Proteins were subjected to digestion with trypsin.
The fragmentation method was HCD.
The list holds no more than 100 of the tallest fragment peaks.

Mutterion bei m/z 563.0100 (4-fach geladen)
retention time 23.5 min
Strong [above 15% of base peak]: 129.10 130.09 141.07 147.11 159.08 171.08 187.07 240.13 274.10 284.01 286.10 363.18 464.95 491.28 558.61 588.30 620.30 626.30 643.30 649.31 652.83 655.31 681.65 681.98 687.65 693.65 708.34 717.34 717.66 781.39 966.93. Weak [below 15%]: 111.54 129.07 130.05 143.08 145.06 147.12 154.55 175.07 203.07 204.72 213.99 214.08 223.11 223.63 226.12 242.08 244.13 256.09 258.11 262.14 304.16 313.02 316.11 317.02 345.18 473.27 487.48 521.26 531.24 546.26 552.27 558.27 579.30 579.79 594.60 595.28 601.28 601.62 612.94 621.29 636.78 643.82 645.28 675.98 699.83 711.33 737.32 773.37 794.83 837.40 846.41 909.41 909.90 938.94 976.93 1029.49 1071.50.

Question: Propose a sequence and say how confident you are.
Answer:
#1 (+42.01)-GADSGEEKEEGINREDKTDK	firm

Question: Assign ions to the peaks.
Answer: 147.11 [y1] | 262.14 [y2] | 363.18 [y3] | 491.28 [y4] | 588.30 [y10++] | 652.83 [y11++] | 717.34 [y12++] | 781.39 [y13++] | 521.26 [y13+++] | 938.94 [y16++] | 626.30 [y16+++] | 655.31 [y17+++] | 693.65 [y18+++] | 171.08 [b2] | 286.10 [b3] | 129.10 [y1-H2O] | 130.09 [y1-NH3] | 244.13 [y2-H2O] | 345.18 [y3-H2O] | 473.27 [y4-H2O] | 579.30 [y10-H2O++] | 579.79 [y10-NH3++] | 643.82 [y11-H2O++] | 708.34 [y12-H2O++] | 837.40 [y14-NH3++] | 143.08 [a2] | 258.11 [a3] | 145.06 [SG internal] | 159.08 [AD-CO internal] | 175.07 [DS-CO internal] | 187.07 [AD internal] | 203.07 [DS internal] | 256.09 [ADS-H2O internal] | 274.10 [ADS internal] | 316.11 [GEE internal]

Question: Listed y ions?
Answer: y1, y2, y3, y4, y10, y11, y12, y13, y16, y17 and y18.

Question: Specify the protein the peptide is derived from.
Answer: Protein PBDC1 (PBDC1, Q9BVG4), residues 194 to 213.